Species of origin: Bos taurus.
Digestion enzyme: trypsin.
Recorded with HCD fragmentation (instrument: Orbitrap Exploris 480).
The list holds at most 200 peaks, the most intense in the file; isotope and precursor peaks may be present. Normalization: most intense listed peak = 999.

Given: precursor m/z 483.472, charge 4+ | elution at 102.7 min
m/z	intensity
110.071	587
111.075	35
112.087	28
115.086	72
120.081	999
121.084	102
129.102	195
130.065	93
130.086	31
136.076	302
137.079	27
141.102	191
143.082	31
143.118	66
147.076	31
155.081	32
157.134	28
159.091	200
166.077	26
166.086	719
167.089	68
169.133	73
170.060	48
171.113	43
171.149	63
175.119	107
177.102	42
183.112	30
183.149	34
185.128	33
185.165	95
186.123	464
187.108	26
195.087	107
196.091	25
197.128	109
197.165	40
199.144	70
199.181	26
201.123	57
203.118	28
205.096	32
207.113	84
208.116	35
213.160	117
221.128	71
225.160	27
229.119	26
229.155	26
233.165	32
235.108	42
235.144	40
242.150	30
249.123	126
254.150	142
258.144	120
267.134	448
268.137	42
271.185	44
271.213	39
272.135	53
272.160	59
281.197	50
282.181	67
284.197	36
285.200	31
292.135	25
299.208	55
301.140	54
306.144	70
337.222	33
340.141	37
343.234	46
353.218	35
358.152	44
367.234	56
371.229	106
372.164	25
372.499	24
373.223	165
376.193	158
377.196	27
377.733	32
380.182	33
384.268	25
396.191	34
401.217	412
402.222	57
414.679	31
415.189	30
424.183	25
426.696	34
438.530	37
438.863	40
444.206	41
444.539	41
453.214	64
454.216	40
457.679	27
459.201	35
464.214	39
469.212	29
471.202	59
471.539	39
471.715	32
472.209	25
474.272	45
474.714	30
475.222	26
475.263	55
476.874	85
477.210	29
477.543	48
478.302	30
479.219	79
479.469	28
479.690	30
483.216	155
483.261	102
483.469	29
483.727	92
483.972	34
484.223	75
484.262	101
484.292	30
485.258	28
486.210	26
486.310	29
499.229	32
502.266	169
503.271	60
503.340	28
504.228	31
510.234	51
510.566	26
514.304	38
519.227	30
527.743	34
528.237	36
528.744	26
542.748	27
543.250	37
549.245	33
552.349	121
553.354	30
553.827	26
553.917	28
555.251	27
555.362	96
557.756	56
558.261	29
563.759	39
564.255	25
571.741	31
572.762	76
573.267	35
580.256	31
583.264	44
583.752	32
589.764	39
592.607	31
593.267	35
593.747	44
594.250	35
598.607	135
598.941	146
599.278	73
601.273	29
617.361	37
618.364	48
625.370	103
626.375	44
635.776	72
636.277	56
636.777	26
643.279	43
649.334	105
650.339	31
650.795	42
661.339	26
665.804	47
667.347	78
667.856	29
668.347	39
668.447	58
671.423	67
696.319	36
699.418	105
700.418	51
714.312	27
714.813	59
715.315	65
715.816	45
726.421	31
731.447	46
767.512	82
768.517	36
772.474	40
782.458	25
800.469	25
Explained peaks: -
Peptide: no peptide assigned